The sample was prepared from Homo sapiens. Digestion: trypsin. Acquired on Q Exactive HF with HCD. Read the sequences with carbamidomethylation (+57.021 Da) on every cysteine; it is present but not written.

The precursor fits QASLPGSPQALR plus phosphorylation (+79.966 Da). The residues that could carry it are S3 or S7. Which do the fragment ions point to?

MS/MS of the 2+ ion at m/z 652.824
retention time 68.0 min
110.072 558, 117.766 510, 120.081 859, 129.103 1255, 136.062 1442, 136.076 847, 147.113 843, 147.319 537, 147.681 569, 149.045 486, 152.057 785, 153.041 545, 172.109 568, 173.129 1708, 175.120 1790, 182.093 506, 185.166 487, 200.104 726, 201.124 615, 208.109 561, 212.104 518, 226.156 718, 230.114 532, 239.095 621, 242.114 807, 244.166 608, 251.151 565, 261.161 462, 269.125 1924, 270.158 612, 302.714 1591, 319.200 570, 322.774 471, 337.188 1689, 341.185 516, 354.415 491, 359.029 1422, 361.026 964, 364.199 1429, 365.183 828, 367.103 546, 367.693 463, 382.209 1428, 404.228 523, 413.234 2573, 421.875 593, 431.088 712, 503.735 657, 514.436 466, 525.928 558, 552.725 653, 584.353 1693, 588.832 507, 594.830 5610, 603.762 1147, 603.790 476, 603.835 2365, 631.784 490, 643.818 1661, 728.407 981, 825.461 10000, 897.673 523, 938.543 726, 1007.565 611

Ion evidence (y8^2 at 413.234, y7 at 728.407 and y8 at 825.461) fits S3, not S7. S3 is the site: QAS[Phospho]LPGSPQALR.

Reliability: 0.99
Explained peaks: a2 (172.109), y1 (175.120), b2-H2O (182.093), b2 (200.104), int PGS (242.114), b3-H3PO4 (269.125), b3 (367.103), b4-H3PO4 (382.209), y8-H2O^2 (404.228), y8^2 (413.234), y5 (584.353), p-H3PO4^2 (603.835), p-H2O^2 (643.818), y7 (728.407), y8 (825.461), y9 (938.543), y10-H3PO4 (1007.565)